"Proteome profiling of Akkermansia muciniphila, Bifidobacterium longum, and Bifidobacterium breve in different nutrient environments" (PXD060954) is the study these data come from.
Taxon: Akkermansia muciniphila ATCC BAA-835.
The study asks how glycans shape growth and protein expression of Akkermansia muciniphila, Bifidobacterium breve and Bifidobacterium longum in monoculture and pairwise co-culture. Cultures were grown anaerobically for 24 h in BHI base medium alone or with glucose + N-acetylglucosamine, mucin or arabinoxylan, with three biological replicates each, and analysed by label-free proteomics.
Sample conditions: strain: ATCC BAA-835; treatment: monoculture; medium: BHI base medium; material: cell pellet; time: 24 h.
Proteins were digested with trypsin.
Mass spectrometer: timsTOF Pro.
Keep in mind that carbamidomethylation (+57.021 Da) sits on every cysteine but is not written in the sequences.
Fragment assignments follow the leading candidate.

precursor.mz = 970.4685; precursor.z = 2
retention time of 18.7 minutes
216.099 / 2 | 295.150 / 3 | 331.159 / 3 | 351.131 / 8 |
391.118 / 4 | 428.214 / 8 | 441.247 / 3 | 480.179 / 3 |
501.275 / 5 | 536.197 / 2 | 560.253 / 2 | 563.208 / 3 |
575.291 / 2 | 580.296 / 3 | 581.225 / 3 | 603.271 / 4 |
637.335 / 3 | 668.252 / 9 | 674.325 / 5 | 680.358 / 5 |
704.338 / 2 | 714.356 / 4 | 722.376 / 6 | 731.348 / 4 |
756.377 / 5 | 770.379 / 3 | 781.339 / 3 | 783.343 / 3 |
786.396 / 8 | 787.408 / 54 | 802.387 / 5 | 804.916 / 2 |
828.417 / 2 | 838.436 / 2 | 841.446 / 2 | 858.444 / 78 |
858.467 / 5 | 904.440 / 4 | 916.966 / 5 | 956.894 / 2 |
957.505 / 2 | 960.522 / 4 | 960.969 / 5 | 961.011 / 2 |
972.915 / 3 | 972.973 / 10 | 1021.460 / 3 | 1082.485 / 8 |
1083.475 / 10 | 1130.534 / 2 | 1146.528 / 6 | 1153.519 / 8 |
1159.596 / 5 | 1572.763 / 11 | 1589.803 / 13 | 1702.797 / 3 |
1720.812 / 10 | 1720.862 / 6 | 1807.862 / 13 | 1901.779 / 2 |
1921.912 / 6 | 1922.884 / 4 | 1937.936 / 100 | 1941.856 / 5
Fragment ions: 351.131 = y3 +MSN; 480.179 = y4 +E; 581.225 = y5 +T; 668.252 = y6 +S; 781.339 = y7 +I; 1082.485 = y10 +PGF; 1153.519 = y11 +A; 674.325 = b6; 787.408 = b7 +I; 858.444 = b8 +A; 1159.596 = b11 +PGF; 580.296 = b11^2; 680.358 = b13^2 +IS; 1589.803 = b15 +TE; 1720.862 = b16 +M; 1807.862 = b17 +S; 904.440 = b17^2; 563.208 = y5-H2O; 770.379 = b7-NH3; 722.376 = b14-NH3^2; 1572.763 = b15-NH3; 786.396 = b15-H2O^2; 1702.797 = b16-H2O
Potential peptides:
- KVTCNAIAPGFISTEMSN (99%)
Modified residues: only the fixed ones | Calculated monoisotopic mass: 1938.9179 Da | Precursor mass error: +2.3 ppm | Intensity explained: 50% | Cleavages seen: 10 of 17 | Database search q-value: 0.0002 | Measured neutral mass: 1938.922 Da | Cleavage: one end was not made by the enzyme | Order not shown by the fragments: K1-A6, P9-F11